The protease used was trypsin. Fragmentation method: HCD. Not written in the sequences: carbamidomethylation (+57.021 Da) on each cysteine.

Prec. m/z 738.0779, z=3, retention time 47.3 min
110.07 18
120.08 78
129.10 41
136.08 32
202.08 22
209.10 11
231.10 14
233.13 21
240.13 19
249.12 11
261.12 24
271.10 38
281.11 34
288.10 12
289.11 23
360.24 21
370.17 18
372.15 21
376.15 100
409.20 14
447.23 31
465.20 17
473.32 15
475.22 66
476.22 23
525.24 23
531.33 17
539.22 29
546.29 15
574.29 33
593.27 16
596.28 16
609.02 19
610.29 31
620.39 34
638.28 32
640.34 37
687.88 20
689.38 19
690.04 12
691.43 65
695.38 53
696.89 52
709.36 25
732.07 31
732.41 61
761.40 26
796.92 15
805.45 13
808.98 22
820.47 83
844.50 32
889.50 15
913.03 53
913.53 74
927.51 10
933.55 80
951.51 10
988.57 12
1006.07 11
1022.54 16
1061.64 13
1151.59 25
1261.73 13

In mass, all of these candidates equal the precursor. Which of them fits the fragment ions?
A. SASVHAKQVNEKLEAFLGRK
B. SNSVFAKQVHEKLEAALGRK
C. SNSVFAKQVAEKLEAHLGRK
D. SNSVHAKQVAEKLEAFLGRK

Option: D; peptide: SNSVHAKQVAEKLEAFLGRK. In terms of matched b and y ions, the counts are 14 for A, 6 for B, 6 for C and 24 for D.

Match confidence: near certain, 99%
Explained peaks: {"imm(H)": 110.07, "imm(F)": 120.08, "y1-H2O": 129.10, "b2": 202.08, "int(HA)": 209.10, "a3": 261.12, "b3-H2O": 271.10, "b3": 289.11, "y3": 360.24, "b4-H2O": 370.17, "y4": 473.32, "b5": 525.24, "y9^2": 531.33, "b6": 596.28, "y5": 620.39, "b12^2": 640.34, "b13-H2O^2": 687.88, "y6": 691.43, "b13^2": 696.89, "precursor-H2O^3": 732.07, "precursor-NH3^3": 732.41, "b14^2": 761.40, "b15^2": 796.92, "y14^2": 808.98, "y7": 820.47, "y15^2": 844.50, "y16^2": 913.03, "y16^2 isotope": 913.53, "y8": 933.55, "b9": 951.51, "y18^2": 1006.07, "b10": 1022.54, "y9": 1061.64, "b11": 1151.59, "y11": 1261.73}